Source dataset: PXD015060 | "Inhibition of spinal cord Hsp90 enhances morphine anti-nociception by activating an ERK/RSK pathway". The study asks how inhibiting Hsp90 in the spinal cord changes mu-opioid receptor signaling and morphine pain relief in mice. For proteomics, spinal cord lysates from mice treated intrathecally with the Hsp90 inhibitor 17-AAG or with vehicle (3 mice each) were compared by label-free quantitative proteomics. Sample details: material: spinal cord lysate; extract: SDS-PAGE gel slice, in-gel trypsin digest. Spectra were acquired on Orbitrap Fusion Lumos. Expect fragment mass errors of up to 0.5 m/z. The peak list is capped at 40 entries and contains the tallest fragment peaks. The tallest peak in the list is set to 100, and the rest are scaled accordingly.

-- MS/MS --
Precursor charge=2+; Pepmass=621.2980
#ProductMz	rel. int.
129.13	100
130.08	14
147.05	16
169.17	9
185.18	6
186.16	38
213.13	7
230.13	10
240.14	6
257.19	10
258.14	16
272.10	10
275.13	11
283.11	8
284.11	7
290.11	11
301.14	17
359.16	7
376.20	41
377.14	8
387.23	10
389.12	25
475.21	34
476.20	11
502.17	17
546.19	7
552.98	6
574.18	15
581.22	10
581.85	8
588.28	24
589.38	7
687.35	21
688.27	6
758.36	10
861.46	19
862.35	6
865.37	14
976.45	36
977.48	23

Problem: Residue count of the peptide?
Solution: It has 11 residues.

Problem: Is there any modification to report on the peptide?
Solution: Yes. Modification entry: phosphorylation on T9.

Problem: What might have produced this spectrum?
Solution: GKDCAVIVT(ph)QK (99%)

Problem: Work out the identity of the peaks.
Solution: 129.13 is y1-H2O, 147.05 is y1, 169.17 is b2-NH3, 186.16 is b2, 257.19 is y2-H2O, 258.14 is y2-NH3, 275.13 is y2, 283.11 is b3-H2O, 301.14 is b3, 376.20 is a4, 387.23 is b4-NH3, 475.21 is b5, 476.20 is b5 isotope, 546.19 is a6, 574.18 is b6, 687.35 is b7, 688.27 is b7 isotope

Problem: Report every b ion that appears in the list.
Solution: b2, b3, b5, b6 and b7.

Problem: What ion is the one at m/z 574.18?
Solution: Assignment for m/z 574.18: b6, i.e. the first 6 residues (GKDCAV), charge 1+.

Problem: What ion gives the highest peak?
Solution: The peak at m/z 129.13 is assigned to y1-H2O, which represents the last residue (K), charge 1+ after loss of water.

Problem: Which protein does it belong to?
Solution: Proteasome subunit alpha type-6 (Psma6, Q9QUM9), residues 44 to 54.